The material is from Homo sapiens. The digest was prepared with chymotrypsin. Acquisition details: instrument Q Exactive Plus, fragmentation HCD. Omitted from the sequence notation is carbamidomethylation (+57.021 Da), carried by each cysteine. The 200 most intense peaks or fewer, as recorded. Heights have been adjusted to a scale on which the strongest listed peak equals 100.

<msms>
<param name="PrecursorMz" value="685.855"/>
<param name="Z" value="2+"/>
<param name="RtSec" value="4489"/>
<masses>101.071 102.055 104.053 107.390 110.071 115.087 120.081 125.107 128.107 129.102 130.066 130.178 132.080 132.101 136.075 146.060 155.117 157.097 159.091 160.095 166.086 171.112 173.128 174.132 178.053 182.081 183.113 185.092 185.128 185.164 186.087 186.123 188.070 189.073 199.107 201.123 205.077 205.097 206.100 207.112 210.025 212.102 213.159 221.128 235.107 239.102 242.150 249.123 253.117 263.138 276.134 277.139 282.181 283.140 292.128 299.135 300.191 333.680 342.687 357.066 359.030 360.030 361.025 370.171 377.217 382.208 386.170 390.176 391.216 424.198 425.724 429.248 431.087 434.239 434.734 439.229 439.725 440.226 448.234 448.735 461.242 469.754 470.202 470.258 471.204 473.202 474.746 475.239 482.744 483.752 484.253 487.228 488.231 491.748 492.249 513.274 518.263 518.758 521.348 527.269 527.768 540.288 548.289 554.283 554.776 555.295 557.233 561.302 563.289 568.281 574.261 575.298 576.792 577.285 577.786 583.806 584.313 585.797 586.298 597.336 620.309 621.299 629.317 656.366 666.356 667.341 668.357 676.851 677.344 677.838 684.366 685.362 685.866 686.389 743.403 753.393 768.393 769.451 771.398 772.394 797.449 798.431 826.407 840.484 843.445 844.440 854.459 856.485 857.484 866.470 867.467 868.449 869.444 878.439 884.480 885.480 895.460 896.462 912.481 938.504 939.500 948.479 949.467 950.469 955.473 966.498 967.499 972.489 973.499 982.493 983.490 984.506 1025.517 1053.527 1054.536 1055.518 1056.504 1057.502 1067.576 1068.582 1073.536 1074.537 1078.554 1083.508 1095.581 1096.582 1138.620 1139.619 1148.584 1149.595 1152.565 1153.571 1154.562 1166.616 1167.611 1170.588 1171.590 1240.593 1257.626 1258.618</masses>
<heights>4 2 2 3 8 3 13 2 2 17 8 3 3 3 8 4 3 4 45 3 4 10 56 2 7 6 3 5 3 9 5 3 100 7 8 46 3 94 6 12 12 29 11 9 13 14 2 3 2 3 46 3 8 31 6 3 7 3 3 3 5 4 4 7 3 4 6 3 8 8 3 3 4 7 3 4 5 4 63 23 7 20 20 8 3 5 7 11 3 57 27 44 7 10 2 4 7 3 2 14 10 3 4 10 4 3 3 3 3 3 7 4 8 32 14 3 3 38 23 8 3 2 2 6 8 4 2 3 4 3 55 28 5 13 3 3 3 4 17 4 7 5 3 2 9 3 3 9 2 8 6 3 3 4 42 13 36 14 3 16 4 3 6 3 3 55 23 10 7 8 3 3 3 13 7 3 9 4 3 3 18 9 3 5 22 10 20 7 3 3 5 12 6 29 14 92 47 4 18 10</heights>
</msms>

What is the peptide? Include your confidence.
{"ISPTERLSPNAW": "high, 99%"}

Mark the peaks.
  102.055 immonium E
  157.097 int(SP-CO)
  159.091 immonium W
  160.095 immonium W isotope
  171.112 int(PT-CO)
  173.128 a2
  174.132 a2 isotope
  183.113 b2-H2O
  185.092 int(SP)
  186.087 int(NA)
  199.107 int(PT)
  201.123 b2
  205.097 y1
  206.100 y1 isotope
  212.102 int(PN)
  276.134 y2
  277.139 y2 isotope
  283.140 int(PNA)
  299.135 int(SPN)
  333.680 b6-H2O++
  342.687 b6++
  370.171 int(SPNA)
  390.176 y3
  470.202 y4-NH3
  471.204 y4-NH3 isotope
  484.253 int(PTER)
  487.228 y4
  488.231 y4 isotope
  548.289 b10++
  557.233 y5-NH3
  574.261 y5
  575.298 b11-NH3++
  576.792 y10-H2O++
  577.285 y10-NH3++
  577.786 y10-NH3++ isotope
  583.806 b11++
  584.313 b11++ isotope
  585.797 y10++
  586.298 y10++ isotope
  597.336 int(PTERL)
  620.309 y11-H2O++
  629.317 y11++
  666.356 b6-H2O
  667.341 b6-NH3
  676.851 p-H2O++
  677.344 p-NH3++
  684.366 int(PTERLS)
  769.451 a7
  797.449 b7
  843.445 y7
  856.485 a8
  857.484 a8 isotope
  866.470 b8-H2O
  867.467 b8-H2O isotope
  884.480 b8
  885.480 b8 isotope
  972.489 y8
  973.499 y8 isotope
  1055.518 y9-H2O
  1056.504 y9-NH3
  1057.502 y9-NH3 isotope
  1067.576 a10
  1068.582 a10 isotope
  1073.536 y9
  1074.537 y9 isotope
  1078.554 b10-NH3
  1095.581 b10
  1096.582 b10 isotope
  1138.620 a11
  1139.619 a11 isotope
  1153.571 y10-NH3
  1166.616 b11
  1167.611 b11 isotope
  1170.588 y10
  1171.590 y10 isotope
  1240.593 y11-NH3
  1257.626 y11
  1258.618 y11 isotope